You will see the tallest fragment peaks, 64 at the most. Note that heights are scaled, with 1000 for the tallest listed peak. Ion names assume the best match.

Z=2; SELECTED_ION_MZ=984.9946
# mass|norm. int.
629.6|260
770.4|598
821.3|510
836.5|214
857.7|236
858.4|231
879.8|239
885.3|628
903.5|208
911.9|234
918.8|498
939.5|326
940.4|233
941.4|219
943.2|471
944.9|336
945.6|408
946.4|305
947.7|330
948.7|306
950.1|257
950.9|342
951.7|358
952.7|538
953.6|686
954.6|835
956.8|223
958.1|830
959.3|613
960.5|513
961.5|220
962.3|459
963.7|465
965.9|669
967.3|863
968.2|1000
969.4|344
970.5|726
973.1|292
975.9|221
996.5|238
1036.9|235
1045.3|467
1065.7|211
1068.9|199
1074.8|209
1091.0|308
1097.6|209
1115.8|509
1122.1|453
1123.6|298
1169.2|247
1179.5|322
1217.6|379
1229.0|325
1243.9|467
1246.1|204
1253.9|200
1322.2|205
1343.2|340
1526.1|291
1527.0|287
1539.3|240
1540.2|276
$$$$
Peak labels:
836.5: b8-H2O
857.7: y9
885.3: y17²⁺
911.9: b18²⁺
975.9: prec-H2O²⁺
1115.8: y11
1243.9: y12
Peptide: AEETPVVKEEVEGGAPEAK [90%]
PTMs: none | Formula: C84H137N21O33 | Monoisotopic mass: 1967.9688 Da | Precursor mass error: +3.0 ppm | Intensity explained: 10% | Bond coverage: 5 of 18 | Protein match: CRAL-TRIO domain-containing protein (SELMODRAFT_91570, D8RE23) | Protein positions: 196-214 | Organism: Selaginella moellendorffii | Measured neutral mass: 1967.975 Da

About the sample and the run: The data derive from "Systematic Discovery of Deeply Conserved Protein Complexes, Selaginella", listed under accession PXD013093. The sample material stems from Selaginella moellendorffii. Conditions of this sample: run type: fraction series; material: green tissue; extract: native protein extract, size exclusion chromatography; fraction: SEC fraction 20. Proteolytic enzyme: trypsin. Acquired on Orbitrap Fusion Lumos. Fragment masses are of low resolution, good to about 0.5 m/z.